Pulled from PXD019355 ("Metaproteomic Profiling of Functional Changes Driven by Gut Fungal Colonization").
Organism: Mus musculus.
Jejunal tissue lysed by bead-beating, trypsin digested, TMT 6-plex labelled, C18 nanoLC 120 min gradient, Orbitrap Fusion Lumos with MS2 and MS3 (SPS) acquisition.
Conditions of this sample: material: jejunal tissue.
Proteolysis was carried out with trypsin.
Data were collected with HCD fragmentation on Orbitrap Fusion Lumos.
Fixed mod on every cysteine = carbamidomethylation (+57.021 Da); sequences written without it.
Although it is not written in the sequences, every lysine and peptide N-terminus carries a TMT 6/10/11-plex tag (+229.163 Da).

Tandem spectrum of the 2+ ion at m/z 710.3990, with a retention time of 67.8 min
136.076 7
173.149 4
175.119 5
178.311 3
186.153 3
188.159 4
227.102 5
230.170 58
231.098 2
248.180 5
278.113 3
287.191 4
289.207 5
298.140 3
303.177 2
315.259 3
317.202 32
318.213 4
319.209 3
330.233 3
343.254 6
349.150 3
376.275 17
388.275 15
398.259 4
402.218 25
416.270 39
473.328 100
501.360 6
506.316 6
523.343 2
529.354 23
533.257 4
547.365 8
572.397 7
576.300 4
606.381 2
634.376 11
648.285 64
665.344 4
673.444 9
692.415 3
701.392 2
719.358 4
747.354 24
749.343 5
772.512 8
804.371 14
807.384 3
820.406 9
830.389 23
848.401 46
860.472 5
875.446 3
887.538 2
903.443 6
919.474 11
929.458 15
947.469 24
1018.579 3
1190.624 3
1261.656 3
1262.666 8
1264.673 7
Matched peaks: 230.170 -> intact tag, 287.191 -> b1, 376.275 -> y1, 402.218 -> b2, 473.328 -> y2, 533.257 -> b3, 572.397 -> y3, 648.285 -> b4, 673.444 -> y4, 701.392 -> precursor-H2O 2+, 719.358 -> a5, 747.354 -> b5, 772.512 -> y5, 820.406 -> a6, 830.389 -> b6-H2O, 848.401 -> b6, 887.538 -> y6, 919.474 -> a7, 929.458 -> b7-H2O, 947.469 -> b7, 1018.579 -> y7
Likeliest peptide: GDMDVTVPK (prob. 99%)
Chemical formula: C56[13C]8H108N12[15N]2O19S
Calculated monoisotopic mass: 1418.7845 Da
Backbone bonds with an ion: 8 of 8
Order taken from the database: none